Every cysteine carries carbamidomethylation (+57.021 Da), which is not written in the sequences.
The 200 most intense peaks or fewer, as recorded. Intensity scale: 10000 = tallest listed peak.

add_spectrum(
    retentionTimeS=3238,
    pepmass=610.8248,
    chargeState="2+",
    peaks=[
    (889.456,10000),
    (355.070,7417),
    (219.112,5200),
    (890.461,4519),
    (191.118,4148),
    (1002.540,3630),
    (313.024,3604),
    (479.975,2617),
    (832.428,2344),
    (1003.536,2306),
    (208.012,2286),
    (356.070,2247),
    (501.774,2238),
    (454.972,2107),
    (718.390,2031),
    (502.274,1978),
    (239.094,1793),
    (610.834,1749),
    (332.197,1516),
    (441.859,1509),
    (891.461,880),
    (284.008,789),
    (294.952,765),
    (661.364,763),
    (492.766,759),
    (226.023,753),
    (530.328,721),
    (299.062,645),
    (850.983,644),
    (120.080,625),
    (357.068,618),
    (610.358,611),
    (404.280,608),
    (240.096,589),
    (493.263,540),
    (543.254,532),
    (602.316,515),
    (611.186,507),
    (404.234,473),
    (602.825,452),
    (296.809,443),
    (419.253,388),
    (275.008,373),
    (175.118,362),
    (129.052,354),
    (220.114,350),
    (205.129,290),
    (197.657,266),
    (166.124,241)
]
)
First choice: AFIGNGMELLR (0.99)
Formula: C54H89N15O15S; Error: -2.7 ppm; Backbone bonds with an ion: 7 of 10; Protein: Mechanosensitive cation channel TMEM63A (TMEM63A, O94886); Position in protein: 564-574; Taxon: Homo sapiens; Observed mass: 1219.635 Da; Residues whose order the peaks leave open: A1-F2, E8-L10
Fragment ions: {"120.080": "immonium F", "175.118": "y(1)", "191.118": "a(2)", "219.112": "b(2)", "220.114": "b(2) isotope", "332.197": "b(3)", "492.766": "y(9)-H2O++", "493.263": "y(9)-H2O++ isotope", "501.774": "y(9)++", "502.274": "y(9)++ isotope", "530.328": "y(4)", "543.254": "b(6)-NH3", "602.316": "parent-NH3++", "661.364": "y(5)", "718.390": "y(6)", "832.428": "y(7)", "889.456": "y(8)", "890.461": "y(8) isotope", "891.461": "y(8) 2nd isotope", "1002.540": "y(9)", "1003.536": "y(9) isotope"}

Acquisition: Sample: Homo sapiens. Spectra were acquired by HCD fragmentation.